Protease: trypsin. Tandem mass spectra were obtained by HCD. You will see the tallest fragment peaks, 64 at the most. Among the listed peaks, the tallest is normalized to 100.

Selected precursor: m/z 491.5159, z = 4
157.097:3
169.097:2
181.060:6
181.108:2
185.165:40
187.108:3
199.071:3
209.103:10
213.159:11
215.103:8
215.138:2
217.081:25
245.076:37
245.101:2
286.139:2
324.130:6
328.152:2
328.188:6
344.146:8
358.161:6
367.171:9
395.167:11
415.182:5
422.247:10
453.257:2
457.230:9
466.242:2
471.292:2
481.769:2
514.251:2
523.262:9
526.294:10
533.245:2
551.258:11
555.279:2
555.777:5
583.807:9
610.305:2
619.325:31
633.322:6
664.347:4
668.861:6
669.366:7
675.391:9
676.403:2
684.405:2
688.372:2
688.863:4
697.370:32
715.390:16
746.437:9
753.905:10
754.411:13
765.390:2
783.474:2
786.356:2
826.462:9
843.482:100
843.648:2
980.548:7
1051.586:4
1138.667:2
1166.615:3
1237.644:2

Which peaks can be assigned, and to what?
  843.482 y(8)
  185.165 a(2)
  245.076 DE internal
  697.370 y(14)++
  619.325 y(12)++
  217.081 DE-CO internal
  754.411 y(15)++ M+1
  395.167 ADAH internal
  213.159 b(2)
  753.905 y(15)++
  422.247 y(8)++
  526.294 y(10)++
  209.103 AH internal
  457.230 b(4)
  746.437 y(7)
  675.391 y(6)
  583.807 y(11)++
  826.462 y(8)-NH3
  215.103 VD internal
  344.146 VDE internal
  669.366 y(13)++ M+1
  980.548 y(9)
  358.161 DEL internal
  328.188 b(3)
  668.861 y(13)++
  324.130 DAH internal
  415.182 DELG internal
  664.347 b(14)-H2O++
  1051.586 y(10)
  688.863 y(14)-NH3++
  1166.615 y(11)
  157.097 GV internal
  187.108 VD-CO internal
  169.097 PA internal
  688.372 y(14)-H2O++
  453.257 PAGAR internal
  1237.644 y(12)
  286.139 VAD internal
  181.108 AH-CO internal

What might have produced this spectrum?
IVDELGVADAHPAGARPFK
Match confidence: confident, 99%
Also possible: -

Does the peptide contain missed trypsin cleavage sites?
Missed sites: 0.

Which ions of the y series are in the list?
y6, y7, y8, y9, y10, y11, y12, y13, y14 and y15.